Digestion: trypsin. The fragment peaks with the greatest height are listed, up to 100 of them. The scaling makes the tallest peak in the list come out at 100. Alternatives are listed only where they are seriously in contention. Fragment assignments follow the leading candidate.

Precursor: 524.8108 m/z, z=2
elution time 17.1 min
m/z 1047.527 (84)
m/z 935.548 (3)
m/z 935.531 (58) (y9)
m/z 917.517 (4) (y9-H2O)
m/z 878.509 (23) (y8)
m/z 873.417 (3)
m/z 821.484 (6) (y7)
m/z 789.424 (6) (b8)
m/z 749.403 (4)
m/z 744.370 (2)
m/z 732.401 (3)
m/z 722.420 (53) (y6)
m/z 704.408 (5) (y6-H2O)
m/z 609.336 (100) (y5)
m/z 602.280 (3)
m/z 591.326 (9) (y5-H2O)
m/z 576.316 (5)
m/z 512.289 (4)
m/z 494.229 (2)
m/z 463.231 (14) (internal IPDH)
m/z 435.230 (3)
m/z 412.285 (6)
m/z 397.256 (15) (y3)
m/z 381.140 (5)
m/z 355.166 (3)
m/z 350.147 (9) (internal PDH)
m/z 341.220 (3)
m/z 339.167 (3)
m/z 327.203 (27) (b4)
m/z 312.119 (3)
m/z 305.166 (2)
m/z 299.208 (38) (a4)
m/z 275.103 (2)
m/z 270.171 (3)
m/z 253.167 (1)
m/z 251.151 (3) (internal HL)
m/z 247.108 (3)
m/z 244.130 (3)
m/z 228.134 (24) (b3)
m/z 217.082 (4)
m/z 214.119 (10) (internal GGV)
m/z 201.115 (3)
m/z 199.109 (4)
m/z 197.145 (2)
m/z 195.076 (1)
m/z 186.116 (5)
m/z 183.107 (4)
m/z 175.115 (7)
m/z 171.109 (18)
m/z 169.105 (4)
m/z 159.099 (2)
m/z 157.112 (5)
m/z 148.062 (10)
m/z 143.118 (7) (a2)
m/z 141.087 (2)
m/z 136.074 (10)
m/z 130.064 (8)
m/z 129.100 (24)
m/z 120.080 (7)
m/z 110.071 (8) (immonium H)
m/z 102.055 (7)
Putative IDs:
1) LGGVIPDHLK (confidence 99%)
PTMs: none | Calculated mass: 1047.6077 Da | Precursor error: -0.6 ppm | Intensity explained: 60% | Backbone bonds with an ion: 7 of 9 | Peptide ends: one end was not made by the enzyme | Order taken from the database: P6-D7, L9-K10